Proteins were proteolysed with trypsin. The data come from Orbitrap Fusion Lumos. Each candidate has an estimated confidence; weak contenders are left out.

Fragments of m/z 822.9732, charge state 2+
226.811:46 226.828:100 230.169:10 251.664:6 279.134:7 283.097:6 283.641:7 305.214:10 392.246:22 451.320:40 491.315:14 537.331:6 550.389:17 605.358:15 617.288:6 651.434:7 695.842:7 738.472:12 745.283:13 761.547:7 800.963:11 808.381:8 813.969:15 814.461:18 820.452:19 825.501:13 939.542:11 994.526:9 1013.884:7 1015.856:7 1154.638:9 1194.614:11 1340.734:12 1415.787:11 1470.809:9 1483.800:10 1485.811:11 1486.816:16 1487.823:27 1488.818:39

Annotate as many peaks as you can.
305.21 -> whole tag | 392.25 -> b1 | 451.32 -> y1 | 491.32 -> b2 | 550.39 -> y2 | 605.36 -> b3 | 651.43 -> y3 | 738.47 -> y4 | 813.97 -> precursor-H2O++ | 814.46 -> precursor-NH3++ | 820.45 -> b5 | 825.50 -> y5 | 939.54 -> y6 | 1154.64 -> y8

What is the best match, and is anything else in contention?
[+304.2071]-SVNTNSSTVK[+304.2071] (99%)

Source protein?
Uncharacterized protein (Bd3000, Q6MIZ4), residues 30 to 39.

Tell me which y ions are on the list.
y1, y2, y3, y4, y5, y6 and y8.

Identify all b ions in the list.
b1, b2, b3 and b5.